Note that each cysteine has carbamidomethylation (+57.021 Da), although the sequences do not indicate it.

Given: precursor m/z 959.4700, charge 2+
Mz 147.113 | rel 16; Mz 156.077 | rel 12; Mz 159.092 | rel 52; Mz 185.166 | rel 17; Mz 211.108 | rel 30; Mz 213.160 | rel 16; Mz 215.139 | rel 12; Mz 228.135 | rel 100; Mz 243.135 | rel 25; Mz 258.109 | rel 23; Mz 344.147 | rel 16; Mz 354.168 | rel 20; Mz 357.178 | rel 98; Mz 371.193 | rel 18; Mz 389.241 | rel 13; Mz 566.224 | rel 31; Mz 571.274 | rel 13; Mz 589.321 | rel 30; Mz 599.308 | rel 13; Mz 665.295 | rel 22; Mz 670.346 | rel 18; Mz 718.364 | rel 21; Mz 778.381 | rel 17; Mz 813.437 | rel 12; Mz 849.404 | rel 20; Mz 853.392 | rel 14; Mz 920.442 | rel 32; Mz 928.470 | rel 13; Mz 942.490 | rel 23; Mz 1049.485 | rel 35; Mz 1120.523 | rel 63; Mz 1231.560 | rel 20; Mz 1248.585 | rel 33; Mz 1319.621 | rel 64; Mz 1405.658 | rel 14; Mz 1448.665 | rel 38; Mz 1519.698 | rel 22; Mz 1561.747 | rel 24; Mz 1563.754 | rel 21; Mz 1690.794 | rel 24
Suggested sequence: VQELEAQAEAMEAELEK
Assignment confidence: 99%
Close rivals: none found
Mods: none
Molecular formula: C80H132N20O32S
Monoisotopic mass: 1916.9037 Da
Error: +11.3 ppm
Intensity explained: 70%
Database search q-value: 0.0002
Precursor neutral mass: 1916.925 Da
Ions assigned: [(147.11, "y1+"), (389.24, "y3+"), (589.32, "y5+"), (718.36, "y6+"), (849.40, "y7+"), (920.44, "y8+"), (1049.49, "y9+"), (1120.52, "y10+"), (1248.59, "y11+"), (1319.62, "y12+"), (1448.67, "y13+"), (1561.75, "y14+"), (1690.79, "y15+"), (228.14, "b2+"), (357.18, "b3+"), (599.31, "b5+"), (670.35, "b6+"), (1231.56, "y11-NH3+"), (211.11, "b2-NH3+"), (215.14, "int. EL-CO"), (243.14, "int. EL"), (258.11, "int. QE"), (371.19, "int. QEL")]

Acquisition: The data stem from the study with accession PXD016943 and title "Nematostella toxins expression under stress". Source organism: Nematostella vectensis. Recorded for this sample: material: whole polyps (3 females pooled); strain: North Carolina population; treatment: control (20 °C, normal conditions). Enzyme used for proteolysis: trypsin. These are HCD spectra acquired on Q Exactive.